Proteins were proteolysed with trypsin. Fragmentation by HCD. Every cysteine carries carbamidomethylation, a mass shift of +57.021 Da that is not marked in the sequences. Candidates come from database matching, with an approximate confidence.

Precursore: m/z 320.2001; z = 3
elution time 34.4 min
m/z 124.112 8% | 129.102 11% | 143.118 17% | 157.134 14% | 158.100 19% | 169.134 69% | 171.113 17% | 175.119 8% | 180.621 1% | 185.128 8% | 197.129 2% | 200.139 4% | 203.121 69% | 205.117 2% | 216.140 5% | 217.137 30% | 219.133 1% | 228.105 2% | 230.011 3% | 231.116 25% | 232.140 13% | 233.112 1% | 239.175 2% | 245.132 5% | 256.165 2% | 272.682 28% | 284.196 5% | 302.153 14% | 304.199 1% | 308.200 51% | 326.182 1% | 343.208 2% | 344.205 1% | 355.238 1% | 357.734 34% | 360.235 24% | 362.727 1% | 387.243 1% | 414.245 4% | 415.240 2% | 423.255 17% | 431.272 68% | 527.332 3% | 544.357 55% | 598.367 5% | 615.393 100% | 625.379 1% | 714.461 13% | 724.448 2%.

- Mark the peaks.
  175.119 [y1]; 232.140 [y2]; 360.235 [y3]; 180.621 [y3++]; 431.272 [y4]; 216.140 [y4++]; 544.357 [y5]; 272.682 [y5++]; 615.393 [y6]; 308.200 [y6++]; 714.461 [y7]; 357.734 [y7++]; 423.255 [y8++]; 245.132 [b2]; 415.240 [b4]; 343.208 [y3-NH3]; 414.245 [y4-NH3]; 527.332 [y5-NH3]; 598.367 [y6-NH3]; 217.137 [a2]; 387.243 [a4]; 143.118 [int VA-CO]; 157.134 [int AL-CO]; 171.113 [int VA]; 185.128 [int AL]; 200.139 [int AK]; 203.121 [int MV-CO]; 231.116 [int MV]; 256.165 [int ALA]; 284.196 [int VAL]; 302.153 [int MVA]

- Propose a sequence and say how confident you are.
  LMVALAKGR
Certainty: 99%

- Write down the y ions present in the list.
  y1, y2, y3, y4, y5, y6, y7 and y8.

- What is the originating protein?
  Annexin A2 (ANXA2, P07355), residues 170 to 178; number of other genes with the same peptide: 1.